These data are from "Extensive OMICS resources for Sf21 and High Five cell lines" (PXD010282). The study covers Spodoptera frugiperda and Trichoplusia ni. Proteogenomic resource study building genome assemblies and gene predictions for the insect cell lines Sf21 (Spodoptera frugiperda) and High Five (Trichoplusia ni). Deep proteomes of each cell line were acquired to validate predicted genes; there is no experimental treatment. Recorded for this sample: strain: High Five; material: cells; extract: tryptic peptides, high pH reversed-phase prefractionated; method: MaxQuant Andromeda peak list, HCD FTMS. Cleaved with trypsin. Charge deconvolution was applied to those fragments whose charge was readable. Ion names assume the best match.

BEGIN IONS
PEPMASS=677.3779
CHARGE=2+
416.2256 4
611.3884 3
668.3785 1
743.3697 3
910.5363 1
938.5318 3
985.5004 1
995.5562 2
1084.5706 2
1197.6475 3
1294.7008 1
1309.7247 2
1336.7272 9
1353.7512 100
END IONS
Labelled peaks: 416.2256 [y4+], 611.3884 [b5+], 668.3785 [p-H2O++], 743.3697 [y7+], 910.5363 [a8+], 938.5318 [b8+], 985.5004 [y9+], 995.5562 [b9+], 1084.5706 [y10+], 1197.6475 [y11+], 1353.7512 [p+]
Suggested sequence: RIVLEPTEGPSR
Reliability: almost certain, 99%
Matched intensity: 91%; Bonds covered: 6 of 11; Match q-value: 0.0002; Neutral mass: 1352.741 Da; Order not shown by the fragments: L4-E5, P6-E8, P10-R12